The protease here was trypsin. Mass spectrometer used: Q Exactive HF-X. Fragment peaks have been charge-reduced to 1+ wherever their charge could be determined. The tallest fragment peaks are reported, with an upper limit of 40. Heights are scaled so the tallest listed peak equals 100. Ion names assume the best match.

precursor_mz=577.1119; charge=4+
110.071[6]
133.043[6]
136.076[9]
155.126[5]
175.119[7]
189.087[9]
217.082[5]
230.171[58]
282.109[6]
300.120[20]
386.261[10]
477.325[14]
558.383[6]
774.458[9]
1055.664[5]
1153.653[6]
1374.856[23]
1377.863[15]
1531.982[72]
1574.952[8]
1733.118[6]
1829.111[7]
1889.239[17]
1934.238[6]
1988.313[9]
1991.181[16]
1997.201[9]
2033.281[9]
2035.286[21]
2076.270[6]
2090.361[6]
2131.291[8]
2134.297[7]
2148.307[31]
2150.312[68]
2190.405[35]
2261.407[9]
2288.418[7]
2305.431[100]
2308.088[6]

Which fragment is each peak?
m/z 477.33: y2 +TK[TMT6plex]
m/z 1531.98: y8
m/z 1889.24: y9 +K[TMT6plex]
m/z 1988.31: y10 +V
m/z 2190.41: y12 +TT
m/z 217.08: b2 +DT
m/z 774.46: b5 +TVK[TMT6plex]
m/z 1829.11: b11
m/z 300.12: b3-H2O
m/z 189.09: a2
m/z 2305.43: precursor
m/z 558.38: int TVK[TMT6plex]
m/z 1055.66: int PGAK[TMT6plex]K[TMT6plex]D
m/z 230.17: whole tag

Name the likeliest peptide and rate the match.
DTTVK[TMT6plex]PGAK[TMT6plex]K[TMT6plex]DTK[TMT6plex] [99%]

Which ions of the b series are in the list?
b2, b5 and b11.

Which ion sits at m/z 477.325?
The peak at m/z 477.325 is assigned to y2, which represents the last 2 residues (TK), charge 1+.

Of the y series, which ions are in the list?
y2, y8, y9, y10 and y12.

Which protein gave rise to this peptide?
Anterior gradient protein 2 homolog (AGR2, O95994), residues 22 to 34.